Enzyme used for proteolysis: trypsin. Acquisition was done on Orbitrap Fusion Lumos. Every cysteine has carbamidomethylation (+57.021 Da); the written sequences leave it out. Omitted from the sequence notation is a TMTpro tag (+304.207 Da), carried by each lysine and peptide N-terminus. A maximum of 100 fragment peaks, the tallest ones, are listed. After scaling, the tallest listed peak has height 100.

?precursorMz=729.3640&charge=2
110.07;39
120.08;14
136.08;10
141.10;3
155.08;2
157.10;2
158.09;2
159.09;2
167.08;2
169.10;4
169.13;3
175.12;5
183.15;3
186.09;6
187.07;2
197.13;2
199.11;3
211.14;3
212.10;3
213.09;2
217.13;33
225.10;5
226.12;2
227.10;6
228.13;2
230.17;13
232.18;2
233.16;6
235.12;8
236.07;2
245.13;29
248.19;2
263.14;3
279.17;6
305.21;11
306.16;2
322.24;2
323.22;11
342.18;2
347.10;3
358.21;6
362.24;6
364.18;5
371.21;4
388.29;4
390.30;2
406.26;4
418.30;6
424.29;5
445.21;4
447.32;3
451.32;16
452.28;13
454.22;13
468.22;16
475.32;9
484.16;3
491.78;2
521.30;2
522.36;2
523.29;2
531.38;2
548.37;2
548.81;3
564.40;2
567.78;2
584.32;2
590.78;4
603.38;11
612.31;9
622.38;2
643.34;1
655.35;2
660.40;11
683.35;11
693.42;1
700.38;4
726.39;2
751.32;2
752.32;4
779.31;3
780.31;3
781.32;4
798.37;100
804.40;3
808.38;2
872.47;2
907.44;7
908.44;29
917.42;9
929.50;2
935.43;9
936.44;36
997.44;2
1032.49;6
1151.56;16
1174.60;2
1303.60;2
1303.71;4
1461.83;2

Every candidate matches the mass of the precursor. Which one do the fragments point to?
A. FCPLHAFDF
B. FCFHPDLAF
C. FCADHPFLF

Candidate C: FCADHPFLF.

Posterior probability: 0.95
Annotated peaks:
* 279.17 = y2
* 523.29 = y4
* 452.28 = b1
* 612.31 = b2
* 683.35 = b3
* 798.37 = b4
* 935.43 = b5
* 468.22 = b5(2+)
* 1032.49 = b6
* 917.42 = b5-18
* 424.29 = a1
* 584.32 = a2
* 655.35 = a3
* 907.44 = a5
* 347.10 = int. CAD
* 358.21 = int. PFL
* 484.16 = int. CADH
* 110.07 = Imm-H
* 120.08 = Imm-F
* 305.21 = cleaved tag